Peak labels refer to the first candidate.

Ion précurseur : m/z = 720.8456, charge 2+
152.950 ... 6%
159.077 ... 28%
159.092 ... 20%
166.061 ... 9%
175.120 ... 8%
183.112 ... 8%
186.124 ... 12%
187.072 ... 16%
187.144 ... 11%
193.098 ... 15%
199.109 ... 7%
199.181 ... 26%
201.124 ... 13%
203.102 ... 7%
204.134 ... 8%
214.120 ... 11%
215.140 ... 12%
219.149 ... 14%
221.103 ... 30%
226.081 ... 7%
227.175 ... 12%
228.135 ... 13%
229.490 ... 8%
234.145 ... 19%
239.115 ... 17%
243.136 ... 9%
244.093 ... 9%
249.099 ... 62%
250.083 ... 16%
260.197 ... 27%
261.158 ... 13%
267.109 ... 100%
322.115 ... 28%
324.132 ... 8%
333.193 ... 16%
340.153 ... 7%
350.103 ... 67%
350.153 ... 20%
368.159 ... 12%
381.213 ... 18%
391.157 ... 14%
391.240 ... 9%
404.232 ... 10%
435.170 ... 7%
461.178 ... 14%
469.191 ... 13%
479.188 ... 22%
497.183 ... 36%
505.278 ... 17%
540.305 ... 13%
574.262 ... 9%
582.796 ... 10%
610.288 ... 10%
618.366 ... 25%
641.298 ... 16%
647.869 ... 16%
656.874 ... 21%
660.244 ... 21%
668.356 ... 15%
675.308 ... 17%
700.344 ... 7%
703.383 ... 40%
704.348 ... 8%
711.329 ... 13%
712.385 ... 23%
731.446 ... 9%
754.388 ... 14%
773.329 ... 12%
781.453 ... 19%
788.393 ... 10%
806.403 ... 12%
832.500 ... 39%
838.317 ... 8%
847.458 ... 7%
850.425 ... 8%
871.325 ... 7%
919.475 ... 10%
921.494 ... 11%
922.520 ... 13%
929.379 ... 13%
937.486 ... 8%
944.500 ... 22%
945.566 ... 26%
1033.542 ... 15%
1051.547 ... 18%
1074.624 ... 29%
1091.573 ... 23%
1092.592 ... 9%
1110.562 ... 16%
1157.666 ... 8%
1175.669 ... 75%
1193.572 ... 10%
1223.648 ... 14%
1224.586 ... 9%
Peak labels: 234.145 y2 +SK | 381.213 y3 +F | 668.356 y6 +SSI | 781.453 y7 +I | 944.500 y8 +Y | 1091.573 y9 +F | 350.103 b3 +DN[-17.0265]H | 497.183 b4 +F | 660.244 b5 +Y | 773.329 b6 +I | 929.379 b8-H2O | 322.115 a3
Putative IDs:
1. DN[-17.0265]HFYISSIFSK, 65%
2. something else, 35%
Observed mass: 1439.677 Da

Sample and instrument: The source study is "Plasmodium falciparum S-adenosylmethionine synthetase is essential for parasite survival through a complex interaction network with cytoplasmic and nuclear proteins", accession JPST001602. Sample details: organism: Plasmodium falciparum; strain: NF54; extract: streptavidin pull-down of biotinylated proteins; method: nanoLC-MS/MS Orbitrap Exploris 480 DDA positive mode. Digestion: trypsin. The experiment used HCD for fragmentation.